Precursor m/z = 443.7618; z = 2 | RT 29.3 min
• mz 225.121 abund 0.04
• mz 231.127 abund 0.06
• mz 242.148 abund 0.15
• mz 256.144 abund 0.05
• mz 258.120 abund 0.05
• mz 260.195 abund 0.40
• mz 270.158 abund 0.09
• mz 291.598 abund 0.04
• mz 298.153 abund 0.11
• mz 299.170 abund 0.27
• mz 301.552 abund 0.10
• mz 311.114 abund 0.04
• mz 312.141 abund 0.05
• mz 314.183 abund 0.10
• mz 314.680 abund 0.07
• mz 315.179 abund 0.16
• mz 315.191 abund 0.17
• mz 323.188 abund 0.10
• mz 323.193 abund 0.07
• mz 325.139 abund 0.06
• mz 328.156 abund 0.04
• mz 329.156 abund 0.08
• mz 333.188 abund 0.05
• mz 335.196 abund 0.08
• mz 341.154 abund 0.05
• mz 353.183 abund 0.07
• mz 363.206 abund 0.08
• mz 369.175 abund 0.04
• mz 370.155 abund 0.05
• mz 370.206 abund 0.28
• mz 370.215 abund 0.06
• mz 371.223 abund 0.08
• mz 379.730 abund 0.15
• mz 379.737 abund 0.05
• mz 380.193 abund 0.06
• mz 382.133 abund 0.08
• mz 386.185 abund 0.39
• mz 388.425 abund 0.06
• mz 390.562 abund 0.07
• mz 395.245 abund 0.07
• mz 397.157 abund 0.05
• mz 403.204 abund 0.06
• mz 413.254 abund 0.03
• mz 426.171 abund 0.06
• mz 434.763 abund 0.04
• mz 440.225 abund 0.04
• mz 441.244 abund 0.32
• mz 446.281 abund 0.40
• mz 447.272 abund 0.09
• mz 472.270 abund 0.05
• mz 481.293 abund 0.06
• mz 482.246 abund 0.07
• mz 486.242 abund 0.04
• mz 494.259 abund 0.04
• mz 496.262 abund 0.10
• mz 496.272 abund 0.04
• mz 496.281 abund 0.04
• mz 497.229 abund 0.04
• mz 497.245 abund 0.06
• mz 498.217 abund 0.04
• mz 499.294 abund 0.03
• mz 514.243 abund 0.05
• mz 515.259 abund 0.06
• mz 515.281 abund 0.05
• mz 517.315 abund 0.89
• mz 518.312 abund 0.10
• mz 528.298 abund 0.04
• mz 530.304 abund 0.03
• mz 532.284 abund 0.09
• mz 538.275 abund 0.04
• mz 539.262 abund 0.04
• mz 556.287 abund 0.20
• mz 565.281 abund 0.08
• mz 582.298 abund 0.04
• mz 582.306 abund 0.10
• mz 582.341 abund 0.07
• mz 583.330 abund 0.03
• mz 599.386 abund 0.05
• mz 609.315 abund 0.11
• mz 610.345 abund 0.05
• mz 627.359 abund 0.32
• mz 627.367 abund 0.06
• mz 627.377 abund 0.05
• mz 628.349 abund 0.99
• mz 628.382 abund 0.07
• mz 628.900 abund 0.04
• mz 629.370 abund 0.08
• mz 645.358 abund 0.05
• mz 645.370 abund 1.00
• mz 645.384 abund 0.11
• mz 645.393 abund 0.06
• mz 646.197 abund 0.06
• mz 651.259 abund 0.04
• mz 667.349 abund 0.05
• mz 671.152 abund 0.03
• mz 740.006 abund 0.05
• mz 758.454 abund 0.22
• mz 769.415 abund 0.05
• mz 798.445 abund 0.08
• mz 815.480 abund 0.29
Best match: AGIQAWKL
Match probability: 99%
Molecular formula: C42H67N11O10
Intensity explained: 52%
Cleavages seen: 6 of 7
From protein: Large ribosomal subunit protein mL52 (Mrpl52, Q9D0Y8)
Position in protein: 85-92
Protein's organism: Mus musculus
Ion assignments:
260.195	y2
446.281	y3
517.315	y4
645.370	y5
323.188	y5++
758.454	y6
379.730	y6++
815.480	y7
242.148	b3
370.206	b4
441.244	b5
628.349	y5-NH3
314.680	y5-NH3++
371.223	y6-NH3++
798.445	y7-NH3
353.183	b4-NH3
609.315	b6-H2O
299.170	internal GIQ
315.179	internal WK

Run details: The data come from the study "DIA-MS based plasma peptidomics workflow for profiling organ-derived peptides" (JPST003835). The sample is from Mus musculus. Sample details: material: plasma; extract: endogenous peptide extract. No digest: the peptides were measured without adding a protease. Note that the instrument was timsTOF HT.